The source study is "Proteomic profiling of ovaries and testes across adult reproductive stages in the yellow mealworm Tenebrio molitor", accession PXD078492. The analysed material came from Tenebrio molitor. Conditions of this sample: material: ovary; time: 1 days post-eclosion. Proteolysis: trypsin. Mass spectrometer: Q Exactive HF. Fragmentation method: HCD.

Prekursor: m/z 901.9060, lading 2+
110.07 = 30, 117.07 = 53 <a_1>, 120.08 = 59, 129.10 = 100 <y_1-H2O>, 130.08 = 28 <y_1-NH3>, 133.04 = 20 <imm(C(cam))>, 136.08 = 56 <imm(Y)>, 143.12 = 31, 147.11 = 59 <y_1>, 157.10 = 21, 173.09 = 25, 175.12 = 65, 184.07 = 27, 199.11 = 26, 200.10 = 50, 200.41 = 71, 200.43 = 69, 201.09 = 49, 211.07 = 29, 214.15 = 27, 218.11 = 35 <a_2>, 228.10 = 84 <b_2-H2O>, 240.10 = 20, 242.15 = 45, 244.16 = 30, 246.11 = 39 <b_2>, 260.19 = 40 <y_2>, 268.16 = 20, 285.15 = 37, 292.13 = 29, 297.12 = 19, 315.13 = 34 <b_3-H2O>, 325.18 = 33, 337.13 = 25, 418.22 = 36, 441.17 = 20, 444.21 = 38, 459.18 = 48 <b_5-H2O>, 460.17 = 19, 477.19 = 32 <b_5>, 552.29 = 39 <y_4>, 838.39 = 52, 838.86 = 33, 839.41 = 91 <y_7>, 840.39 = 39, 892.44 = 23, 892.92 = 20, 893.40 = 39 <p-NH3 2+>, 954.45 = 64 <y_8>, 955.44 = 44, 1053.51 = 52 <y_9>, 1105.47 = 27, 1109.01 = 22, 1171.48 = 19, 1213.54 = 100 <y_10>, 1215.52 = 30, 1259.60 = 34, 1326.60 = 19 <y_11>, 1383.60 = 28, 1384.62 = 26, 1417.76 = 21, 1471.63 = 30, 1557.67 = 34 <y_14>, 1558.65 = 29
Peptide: (+57.02)-STSSGLC(+57.02)VDGTEYEIK
Reliability: 70%
Neutral mass: 1801.797 Da